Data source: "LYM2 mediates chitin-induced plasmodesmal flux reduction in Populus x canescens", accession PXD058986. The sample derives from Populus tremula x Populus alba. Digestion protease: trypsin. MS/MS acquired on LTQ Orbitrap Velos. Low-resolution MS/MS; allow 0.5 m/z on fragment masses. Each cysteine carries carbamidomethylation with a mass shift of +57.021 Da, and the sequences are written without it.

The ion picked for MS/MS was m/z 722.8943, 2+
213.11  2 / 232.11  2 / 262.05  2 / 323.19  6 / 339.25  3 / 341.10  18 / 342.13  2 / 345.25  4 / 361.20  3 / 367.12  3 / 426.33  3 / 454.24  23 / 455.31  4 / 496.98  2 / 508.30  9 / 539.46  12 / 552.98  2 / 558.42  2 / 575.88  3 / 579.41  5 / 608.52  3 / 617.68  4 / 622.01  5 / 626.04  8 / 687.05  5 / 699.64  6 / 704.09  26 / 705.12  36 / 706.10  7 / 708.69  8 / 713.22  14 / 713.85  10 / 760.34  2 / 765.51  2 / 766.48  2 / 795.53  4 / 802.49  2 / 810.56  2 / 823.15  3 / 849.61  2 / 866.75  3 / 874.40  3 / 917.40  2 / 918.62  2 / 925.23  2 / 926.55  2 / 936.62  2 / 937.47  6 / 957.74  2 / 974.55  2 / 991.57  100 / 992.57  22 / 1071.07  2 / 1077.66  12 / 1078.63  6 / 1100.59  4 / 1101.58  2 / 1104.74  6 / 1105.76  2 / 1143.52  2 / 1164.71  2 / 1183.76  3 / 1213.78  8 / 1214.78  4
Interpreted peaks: 213.11 b2, 232.11 y2, 323.19 b3-H2O, 341.10 b3, 345.25 y3, 426.33 a4, 454.24 b4, 455.31 b4 M+1, 508.30 y4, 552.98 y10²⁺, 579.41 y5, 713.85 precursor-H2O²⁺, 795.53 y7, 849.61 b8-NH3, 937.47 b9, 974.55 y9-NH3, 991.57 y9, 992.57 y9 M+1, 1100.59 b10, 1101.58 b10 M+1, 1104.74 y10, 1105.76 y10 M+1, 1213.78 b11
Top candidate: (+27.99)-IAQIPVSEAYLGR
Confidence: high
Formula: C65H105N17O20 | Theoretical neutral mass: 1443.7722 Da | Precursor error: +1.3 ppm | Explained intensity: 53% | Backbone bonds with an ion: 8 of 12 | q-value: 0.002 | Measured neutral mass: 1443.774 Da | Residues the ladder does not order: I1-A2, P5-V6, S7-E8, G12-R13